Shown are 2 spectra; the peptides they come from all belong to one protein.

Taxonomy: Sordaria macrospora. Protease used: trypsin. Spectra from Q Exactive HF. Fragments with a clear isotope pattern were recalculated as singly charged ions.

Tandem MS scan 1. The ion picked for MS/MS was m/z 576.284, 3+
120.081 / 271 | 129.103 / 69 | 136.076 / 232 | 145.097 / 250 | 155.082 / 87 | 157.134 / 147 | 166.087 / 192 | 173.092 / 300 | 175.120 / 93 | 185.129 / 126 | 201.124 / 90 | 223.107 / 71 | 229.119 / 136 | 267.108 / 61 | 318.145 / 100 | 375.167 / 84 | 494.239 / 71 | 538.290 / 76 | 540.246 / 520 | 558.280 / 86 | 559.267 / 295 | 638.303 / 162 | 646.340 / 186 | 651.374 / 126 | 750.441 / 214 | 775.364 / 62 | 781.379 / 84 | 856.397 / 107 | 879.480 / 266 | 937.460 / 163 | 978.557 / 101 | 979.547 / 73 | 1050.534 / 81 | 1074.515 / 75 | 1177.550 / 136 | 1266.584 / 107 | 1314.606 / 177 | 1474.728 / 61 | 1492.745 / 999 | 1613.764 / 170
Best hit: IAVEHGAQMIHPGYGF
Estimated confidence: 99%
Assignments:
y5: 540.246
imm(F): 120.081
imm(Y): 136.076
y1: 166.087
y12: 1314.606
y15: 1613.764
b9: 937.460
a2: 157.134
y11: 1177.550
b2: 185.129
int PGY: 318.145
int PGYG: 375.167
b15 2+: 781.379
b10: 1050.534
y2: 223.107

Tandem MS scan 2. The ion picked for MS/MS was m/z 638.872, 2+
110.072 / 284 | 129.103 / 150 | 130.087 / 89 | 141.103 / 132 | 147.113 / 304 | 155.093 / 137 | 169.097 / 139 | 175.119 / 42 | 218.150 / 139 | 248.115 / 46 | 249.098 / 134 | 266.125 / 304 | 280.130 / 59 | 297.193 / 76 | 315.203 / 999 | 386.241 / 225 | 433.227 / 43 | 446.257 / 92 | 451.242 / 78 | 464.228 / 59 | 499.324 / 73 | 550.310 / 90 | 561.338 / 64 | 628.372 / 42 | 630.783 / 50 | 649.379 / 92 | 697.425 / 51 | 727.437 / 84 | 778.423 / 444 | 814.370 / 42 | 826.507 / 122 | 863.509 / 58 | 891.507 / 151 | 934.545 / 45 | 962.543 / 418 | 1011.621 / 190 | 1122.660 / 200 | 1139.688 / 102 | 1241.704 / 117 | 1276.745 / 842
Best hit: HQK[+57.0215]VVEIAPAK
Estimated confidence: 90%
Assignments:
y3: 315.203
parent: 1276.745
b6: 778.423
b8: 962.543
y1: 147.113
b2: 266.125
imm(H): 110.072
y4: 386.241
y10-NH3: 1122.660
y9: 1011.621
b7: 891.507
y1-H2O: 129.103
y2: 218.150
int AP: 169.097
b2-NH3: 249.098
int AP-CO: 141.103
y8: 826.507
y10: 1139.688
b5: 649.379
b7 2+: 446.257
b4: 550.310
y1-NH3: 130.087
y7: 727.437
b3: 451.242
y3-H2O: 297.193
y5: 499.324
y10-H2O 2+: 561.338
a7: 863.509
b2-H2O: 248.115
a8: 934.545
b3-H2O: 433.227
y6: 628.372

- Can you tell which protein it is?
  Pyruvate carboxylase (SMACR_05967, A0A8S8ZUM7).

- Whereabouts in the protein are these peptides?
  IAVEHGAQMIHPGYGF (92-107), HQKVVEIAPAK (258-268).

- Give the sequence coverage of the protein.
  The sequence coverage is 27 of 1153 residues, equal to 2%.